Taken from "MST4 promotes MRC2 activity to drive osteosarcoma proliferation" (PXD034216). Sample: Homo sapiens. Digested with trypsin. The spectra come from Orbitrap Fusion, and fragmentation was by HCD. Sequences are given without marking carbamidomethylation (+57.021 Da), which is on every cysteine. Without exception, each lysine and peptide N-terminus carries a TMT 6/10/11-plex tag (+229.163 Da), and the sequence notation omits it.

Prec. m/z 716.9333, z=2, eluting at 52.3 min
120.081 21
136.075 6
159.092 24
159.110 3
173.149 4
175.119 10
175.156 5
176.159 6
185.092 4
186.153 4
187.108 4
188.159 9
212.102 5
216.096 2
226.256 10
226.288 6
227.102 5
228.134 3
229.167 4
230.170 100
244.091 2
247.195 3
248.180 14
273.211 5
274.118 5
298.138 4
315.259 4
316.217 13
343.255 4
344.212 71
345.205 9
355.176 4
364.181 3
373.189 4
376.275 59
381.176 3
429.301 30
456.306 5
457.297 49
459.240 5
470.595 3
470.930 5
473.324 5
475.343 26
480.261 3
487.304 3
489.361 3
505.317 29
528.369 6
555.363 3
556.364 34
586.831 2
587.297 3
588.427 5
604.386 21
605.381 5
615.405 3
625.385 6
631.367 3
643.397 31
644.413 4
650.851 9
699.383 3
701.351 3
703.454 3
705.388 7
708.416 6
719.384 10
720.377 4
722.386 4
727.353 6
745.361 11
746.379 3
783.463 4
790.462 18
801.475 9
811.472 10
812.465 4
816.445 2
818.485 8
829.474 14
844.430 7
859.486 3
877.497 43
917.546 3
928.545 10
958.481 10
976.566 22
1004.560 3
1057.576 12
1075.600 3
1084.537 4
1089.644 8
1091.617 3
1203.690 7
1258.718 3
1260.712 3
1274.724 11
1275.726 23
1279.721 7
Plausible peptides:
1) NIVSWVEK (confidence 0.99)
PTMs: only the fixed ones | Theoretical neutral mass: 1431.8491 Da | Precursor error: +2.0 ppm | Bonds covered: 7 of 7 | Organism: Homo sapiens | Neutral mass: 1431.852 Da
Peak assignments: cleaved tag at 230.170, b1 at 344.212, y1 at 376.275, b2 at 457.297, y5 at 877.497, b3 at 556.364, b4 at 643.397, a2 at 429.301, y2 at 505.317, imm W at 159.092, y6 at 976.566, y3 at 604.386, y4 at 790.462, b5 at 829.474, a1 at 316.217, b7 at 1057.576, b6 at 928.545, b5-18 at 811.472, a5 at 801.475, y7 at 1089.644, b4-18 at 625.385, p-17(2+) at 708.416, a3 at 528.369, int. SW at 274.118, int. VSW at 373.189, int. VSW-18 at 355.176, int. VS at 187.108, y5-18 at 859.486, y2-18 at 487.304, a4 at 615.405